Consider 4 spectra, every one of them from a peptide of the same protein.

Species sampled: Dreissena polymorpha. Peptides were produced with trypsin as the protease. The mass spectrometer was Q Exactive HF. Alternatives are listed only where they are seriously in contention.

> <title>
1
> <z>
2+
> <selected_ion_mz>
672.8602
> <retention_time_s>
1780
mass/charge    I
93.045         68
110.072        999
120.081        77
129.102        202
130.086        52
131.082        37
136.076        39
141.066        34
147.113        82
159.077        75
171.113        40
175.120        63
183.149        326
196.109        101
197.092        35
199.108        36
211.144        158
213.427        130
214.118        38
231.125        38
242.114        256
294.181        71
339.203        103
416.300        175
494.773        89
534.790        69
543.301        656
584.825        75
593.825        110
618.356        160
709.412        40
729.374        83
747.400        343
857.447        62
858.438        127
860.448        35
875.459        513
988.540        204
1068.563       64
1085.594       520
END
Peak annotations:
147.113 y1
416.300 y3
618.356 y5
747.400 y6
875.459 y7
988.540 y8
494.773 y8 2+
1085.594 y9
543.301 y9 2+
593.825 y10 2+
159.077 b2
129.102 y1-H2O
130.086 y1-NH3
857.447 y7-H2O
858.438 y7-NH3
1068.563 y9-NH3
534.790 y9-NH3 2+
584.825 y10-H2O 2+
141.066 b2-H2O
242.114 b3-H2O
131.082 a2
171.113 TP-CO internal
183.149 PL-CO internal
199.108 TP internal
211.144 PL internal
339.203 PLQ internal
Suggested sequence: GTTPLQESDRIK
Match confidence: very high, 99%

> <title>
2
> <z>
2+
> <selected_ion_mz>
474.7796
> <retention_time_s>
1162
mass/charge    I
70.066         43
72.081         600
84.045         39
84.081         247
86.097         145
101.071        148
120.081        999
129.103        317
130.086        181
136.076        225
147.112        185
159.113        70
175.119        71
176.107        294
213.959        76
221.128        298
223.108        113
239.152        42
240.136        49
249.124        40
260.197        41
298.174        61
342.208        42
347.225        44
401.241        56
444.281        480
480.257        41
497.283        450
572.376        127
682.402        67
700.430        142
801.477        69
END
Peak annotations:
147.112 y1
260.197 y2
347.225 y3
444.281 y4
572.376 y5
700.430 y6
801.477 y7
401.241 y7 2+
249.124 b2
129.103 y1-H2O
130.086 y1-NH3
342.208 y6-NH3 2+
221.128 a2
298.174 PSL internal
70.066 imm(P)
84.045 imm(Q-NH3)
84.081 imm(K-NH3)
86.097 imm(L/I)
101.071 imm(Q)
120.081 imm(F)
Suggested sequence: FTQKPSLK
Match confidence: very high, 99%

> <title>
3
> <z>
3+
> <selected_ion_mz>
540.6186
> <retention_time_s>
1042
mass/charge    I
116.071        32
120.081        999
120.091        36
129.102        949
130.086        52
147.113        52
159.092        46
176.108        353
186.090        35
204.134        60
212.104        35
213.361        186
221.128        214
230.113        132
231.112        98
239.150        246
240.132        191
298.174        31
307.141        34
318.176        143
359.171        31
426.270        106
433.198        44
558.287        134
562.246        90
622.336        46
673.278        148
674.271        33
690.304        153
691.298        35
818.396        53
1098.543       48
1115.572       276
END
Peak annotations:
147.113 y1
204.134 y2
318.176 y3
562.246 y5
690.304 y6
818.396 y7
1115.572 y10
558.287 y10 2+
622.336 y11 2+
129.102 y1-H2O
130.086 y1-NH3
673.278 y6-NH3
1098.543 y10-NH3
231.112 b2-H2O
359.171 b3-H2O
221.128 a2
212.104 TQ-H2O internal
230.113 TQ internal
298.174 PSL internal
426.270 KPSL internal
120.081 imm(F)
Suggested sequence: FTQKPSLKQEDNGK
Match confidence: very high, 99%

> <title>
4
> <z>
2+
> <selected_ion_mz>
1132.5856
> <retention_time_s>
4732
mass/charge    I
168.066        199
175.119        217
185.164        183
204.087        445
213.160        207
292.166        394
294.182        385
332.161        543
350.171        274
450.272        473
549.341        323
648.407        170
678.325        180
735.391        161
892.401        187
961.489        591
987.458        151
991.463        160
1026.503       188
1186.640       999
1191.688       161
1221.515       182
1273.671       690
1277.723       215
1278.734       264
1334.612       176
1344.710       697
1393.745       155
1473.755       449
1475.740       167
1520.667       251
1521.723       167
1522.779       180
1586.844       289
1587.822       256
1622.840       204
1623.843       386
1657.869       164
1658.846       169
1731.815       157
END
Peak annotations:
175.119 y1
735.391 y5
961.489 y7
1186.640 y9
1273.671 y10
1344.710 y11
1473.755 y12
1586.844 y13
1657.869 y14
1026.503 y17 2+
213.160 b2
678.325 b6
185.164 a2
Suggested sequence: LVFSC(+57.02)ALEASPKPEINWFR
Match confidence: very high, 99%
Looks chimeric with: YSVYKTEDSGPAFGLVVGVFK, charge 2, m/z 1132.09; its peaks: y2 294.182, b3 350.171, y4 450.272, y5 549.341, y6 648.407, y13 1277.723, y16 1622.840

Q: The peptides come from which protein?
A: Ig-like domain-containing protein (DPMN_000996, A0A9D4RSI9).

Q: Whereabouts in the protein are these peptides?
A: FTQKPSLK (11-18), FTQKPSLKQEDNGK (11-24), LVFSCALEASPKPEINWFR (26-44), GTTPLQESDRIK (45-56).

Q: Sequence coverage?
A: They cover 45% of the protein, 45 of its 99 residues.